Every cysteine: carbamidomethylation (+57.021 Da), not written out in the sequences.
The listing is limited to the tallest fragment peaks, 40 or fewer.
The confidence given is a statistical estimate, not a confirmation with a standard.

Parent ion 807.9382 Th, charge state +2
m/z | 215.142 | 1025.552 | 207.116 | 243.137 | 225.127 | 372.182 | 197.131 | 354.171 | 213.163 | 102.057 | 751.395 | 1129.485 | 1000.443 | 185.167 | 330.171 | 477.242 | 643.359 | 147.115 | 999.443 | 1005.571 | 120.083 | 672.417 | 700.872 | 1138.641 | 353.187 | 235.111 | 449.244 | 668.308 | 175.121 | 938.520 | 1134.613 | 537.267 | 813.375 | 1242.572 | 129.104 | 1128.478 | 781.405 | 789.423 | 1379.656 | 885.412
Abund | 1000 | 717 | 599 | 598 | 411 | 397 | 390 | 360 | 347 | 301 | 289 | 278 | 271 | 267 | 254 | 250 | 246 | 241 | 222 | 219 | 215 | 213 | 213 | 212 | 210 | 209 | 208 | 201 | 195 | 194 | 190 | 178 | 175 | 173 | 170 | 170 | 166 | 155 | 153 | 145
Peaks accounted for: [(175.12, "y1 +R"), (672.42, "y6"), (938.52, "y8 +EH"), (1025.55, "y9 +S"), (1138.64, "y10 +L"), (643.36, "y11++ +F"), (700.87, "y12++ +D"), (751.40, "y13++ +T"), (215.14, "b2 +IT"), (330.17, "b3 +D"), (477.24, "b4 +F"), (197.13, "b2-H2O"), (449.24, "a4"), (102.06, "immonium E"), (120.08, "immonium F")]
Suggested sequence: ITDFLSEHAEIIAR
Confidence in the match: 0.99
Modified residues: none; Mass error: +12.7 ppm; Protein: Adenylosuccinate synthetase (purA, A0A1D2LGJ9); Location: 19-32; Protein's organism: Brochothrix thermosphacta; Measured neutral mass: 1613.862 Da; Residues the ladder does not order: E7-H8, A9-A13

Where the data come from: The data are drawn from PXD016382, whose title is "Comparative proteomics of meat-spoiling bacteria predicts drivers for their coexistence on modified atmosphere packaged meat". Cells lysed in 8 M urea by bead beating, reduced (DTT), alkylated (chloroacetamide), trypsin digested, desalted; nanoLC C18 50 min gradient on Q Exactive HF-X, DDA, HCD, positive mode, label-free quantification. Experimental condition: material: bacterial cells; medium: meat simulation medium; time: exponential growth phase. The enzyme used for digestion was trypsin. Peptides were fragmented with HCD and the spectra were recorded on Q Exactive HF-X.